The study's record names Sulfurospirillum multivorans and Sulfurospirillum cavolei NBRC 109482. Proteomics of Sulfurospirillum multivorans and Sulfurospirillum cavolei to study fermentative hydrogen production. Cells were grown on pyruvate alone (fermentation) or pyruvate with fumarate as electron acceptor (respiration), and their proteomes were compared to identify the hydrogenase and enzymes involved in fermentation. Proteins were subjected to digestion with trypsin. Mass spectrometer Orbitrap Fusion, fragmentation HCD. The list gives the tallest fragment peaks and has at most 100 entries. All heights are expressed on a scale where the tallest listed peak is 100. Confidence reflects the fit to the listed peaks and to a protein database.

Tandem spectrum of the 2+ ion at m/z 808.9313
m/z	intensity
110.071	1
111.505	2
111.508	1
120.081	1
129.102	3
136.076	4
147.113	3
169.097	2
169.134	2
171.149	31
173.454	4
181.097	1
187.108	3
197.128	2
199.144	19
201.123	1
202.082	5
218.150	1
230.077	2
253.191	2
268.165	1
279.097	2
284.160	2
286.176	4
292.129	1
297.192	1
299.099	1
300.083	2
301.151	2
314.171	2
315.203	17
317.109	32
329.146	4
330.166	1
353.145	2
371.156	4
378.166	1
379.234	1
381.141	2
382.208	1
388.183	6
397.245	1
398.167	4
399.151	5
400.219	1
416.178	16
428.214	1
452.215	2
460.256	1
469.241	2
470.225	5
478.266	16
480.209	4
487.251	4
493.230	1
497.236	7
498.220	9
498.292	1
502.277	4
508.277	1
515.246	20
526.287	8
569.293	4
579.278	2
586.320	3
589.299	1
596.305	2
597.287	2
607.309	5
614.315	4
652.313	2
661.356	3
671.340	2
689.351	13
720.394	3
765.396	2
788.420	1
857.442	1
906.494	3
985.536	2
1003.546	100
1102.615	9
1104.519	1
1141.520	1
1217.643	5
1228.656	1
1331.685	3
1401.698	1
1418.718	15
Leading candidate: VVSNDVPVSLEYPAK (confidence 99%)
Formula: C73H117N17O24
Precursor error: +1.4 ppm
Intensity explained: 83%
Organism: Sulfurospirillum multivorans
Measured neutral mass: 1615.848 Da
Stretches of unproven order: V8-S9
Identified fragments: 129.102 (y1-H2O), 136.076 (imm(Y)), 147.113 (y1), 169.097 (int. PA), 169.134 (int. VP-CO), 171.149 (a2), 187.108 (int. VS), 197.128 (int. VP), 199.144 (b2), 201.123 (y2-NH3), 202.082 (int. SN), 218.150 (y2), 230.077 (int. ND), 268.165 (b3-H2O), 284.160 (int. PVS), 286.176 (b3), 297.192 (y3-H2O), 299.099 (int. SND-H2O), 301.151 (int. VSN), 315.203 (y3), 317.109 (int. SND), 329.146 (int. NDV), 330.166 (int. SLE), 382.208 (b4-H2O), 397.245 (int. PVSL), 400.219 (b4), 416.178 (int. VSND), 460.256 (y4-H2O), 478.266 (y4), 487.251 (a5), 493.230 (int. SLEY), 497.236 (b5-H2O), 498.220 (b5-NH3), 502.277 (y9++), 515.246 (b5), 526.287 (int. PVSLE), 586.320 (a6), 589.299 (y5-H2O), 596.305 (b6-H2O), 597.287 (b6-NH3), 607.309 (y5), 614.315 (b6), 689.351 (int. PVSLEY), 720.394 (y6), 906.494 (y8), 985.536 (y9-H2O), 1003.546 (y9), 1102.615 (y10), 1217.643 (y11), 1331.685 (y12), 1401.698 (y13-NH3), 1418.718 (y13)